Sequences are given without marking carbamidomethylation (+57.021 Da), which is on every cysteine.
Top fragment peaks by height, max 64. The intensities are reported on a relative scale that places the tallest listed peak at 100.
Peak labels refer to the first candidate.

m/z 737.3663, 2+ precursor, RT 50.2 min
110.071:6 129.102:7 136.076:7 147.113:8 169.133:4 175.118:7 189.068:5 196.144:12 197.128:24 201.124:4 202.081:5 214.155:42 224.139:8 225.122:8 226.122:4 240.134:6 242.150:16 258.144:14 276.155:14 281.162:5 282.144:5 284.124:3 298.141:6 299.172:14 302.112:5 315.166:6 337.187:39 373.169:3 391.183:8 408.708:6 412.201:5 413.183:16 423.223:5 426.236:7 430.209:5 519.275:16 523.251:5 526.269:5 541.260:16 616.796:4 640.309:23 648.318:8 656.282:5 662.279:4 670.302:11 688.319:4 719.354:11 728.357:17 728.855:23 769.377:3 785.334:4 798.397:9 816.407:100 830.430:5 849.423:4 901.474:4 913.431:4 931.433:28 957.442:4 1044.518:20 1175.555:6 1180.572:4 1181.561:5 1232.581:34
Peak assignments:
| m/z | ion |
|---|---|
| 129.102 | y1-H2O |
| 147.113 | y1 |
| 189.068 | internal GM |
| 214.155 | a2 |
| 224.139 | b2-H2O |
| 225.122 | b2-NH3 |
| 242.150 | b2 |
| 258.144 | y2-H2O |
| 276.155 | y2 |
| 281.162 | b3-H2O |
| 282.144 | b3-NH3 |
| 284.124 | internal DPA |
| 298.141 | internal PAE |
| 299.172 | b3 |
| 373.169 | y3-H2O |
| 391.183 | y3 |
| 408.708 | y7 2+ |
| 412.201 | b4-H2O |
| 413.183 | b4-NH3 |
| 426.236 | internal PAEK |
| 430.209 | b4 |
| 519.275 | y4 |
| 526.269 | b5-NH3 |
| 541.260 | internal PAEKD |
| 616.796 | y11 2+ |
| 640.309 | b6-H2O |
| 648.318 | y5 |
| 670.302 | internal PAEKDE |
| 719.354 | y6 |
| 728.357 | parent-H2O 2+ |
| 728.855 | parent-NH3 2+ |
| 798.397 | y7-H2O |
| 816.407 | y7 |
| 913.431 | y8-H2O |
| 931.433 | y8 |
| 1044.518 | y9 |
| 1175.555 | y10 |
| 1180.572 | b11-H2O |
| 1181.561 | b11-NH3 |
| 1232.581 | y11 |
Peptide: QLGMLDPAEKDEK
Assignment confidence: very strong
Mods: none; Chemical formula: C62H104N16O23S; Precursor error: -0.0 ppm; Bond coverage: 11 of 12; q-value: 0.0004

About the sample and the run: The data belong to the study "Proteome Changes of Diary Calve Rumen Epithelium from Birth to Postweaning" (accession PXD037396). This one is from Bos taurus. Experimental condition: strain: Holstein; material: rumen epithelium. Protein cleavage by trypsin. The instrument in this experiment was Q Exactive HF; ions were fragmented by HCD.